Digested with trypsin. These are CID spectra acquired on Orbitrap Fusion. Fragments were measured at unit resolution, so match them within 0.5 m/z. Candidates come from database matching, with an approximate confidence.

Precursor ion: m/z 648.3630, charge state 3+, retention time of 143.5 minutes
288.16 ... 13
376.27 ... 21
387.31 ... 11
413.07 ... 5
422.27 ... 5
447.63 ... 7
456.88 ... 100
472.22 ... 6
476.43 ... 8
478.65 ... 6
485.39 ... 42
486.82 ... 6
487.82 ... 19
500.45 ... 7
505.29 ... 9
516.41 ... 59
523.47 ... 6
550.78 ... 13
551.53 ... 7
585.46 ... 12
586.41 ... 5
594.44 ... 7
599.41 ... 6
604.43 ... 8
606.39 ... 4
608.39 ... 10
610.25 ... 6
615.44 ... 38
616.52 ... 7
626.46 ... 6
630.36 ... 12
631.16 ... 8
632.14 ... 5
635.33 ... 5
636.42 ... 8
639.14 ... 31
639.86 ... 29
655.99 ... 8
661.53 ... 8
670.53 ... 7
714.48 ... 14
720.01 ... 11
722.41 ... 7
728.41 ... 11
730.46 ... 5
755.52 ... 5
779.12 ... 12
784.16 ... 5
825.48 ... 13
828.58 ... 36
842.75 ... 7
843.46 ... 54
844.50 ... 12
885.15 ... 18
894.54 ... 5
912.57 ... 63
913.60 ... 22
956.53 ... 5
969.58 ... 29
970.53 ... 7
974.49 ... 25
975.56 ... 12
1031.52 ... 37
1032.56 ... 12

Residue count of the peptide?
The peptide has 15 residues.

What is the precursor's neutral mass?
With 1.00728 as the proton mass, (m/z − 1.00728) × 3 = 1942.067 Da.

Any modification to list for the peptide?
Yes, the peptide has a TMT 6/10/11-plex tag on the N-terminus.

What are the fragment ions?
[(288.16, "y2"), (387.31, "y3"), (500.45, "y4"), (728.41, "y6"), (912.57, "y8"), (456.88, "y8²⁺"), (969.58, "y9"), (485.39, "y9²⁺"), (550.78, "y10²⁺"), (472.22, "b2"), (585.46, "b3"), (714.48, "b4"), (843.46, "b5"), (974.49, "b6"), (487.82, "b6²⁺"), (1031.52, "b7"), (516.41, "b7²⁺"), (608.39, "b9²⁺"), (722.41, "b11²⁺"), (779.12, "b12²⁺"), (828.58, "b13²⁺"), (885.15, "b14²⁺"), (894.54, "y8-H2O"), (825.48, "b5-H2O"), (956.53, "b6-H2O"), (599.41, "b9-H2O²⁺"), (615.44, "y5 or y11²⁺"), (586.41, "b3+i"), (844.50, "b5+i"), (913.60, "y8+i"), (970.53, "y9+i"), (975.56, "b6+i"), (1032.56, "b7+i")]

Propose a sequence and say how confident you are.
(tmt)-IELEEMGPSLDLVLR (0.99)

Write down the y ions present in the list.
y2, y3, y4, y6, y8, y9 and y10.

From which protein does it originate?
Ribosome production factor 2 homolog (RPF2, Q9H7B2), residues 212 to 226.

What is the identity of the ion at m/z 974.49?
m/z 974.49 is identified as b6, representing the first 6 residues (IELEEM), charge 1+.

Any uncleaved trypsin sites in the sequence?
None present.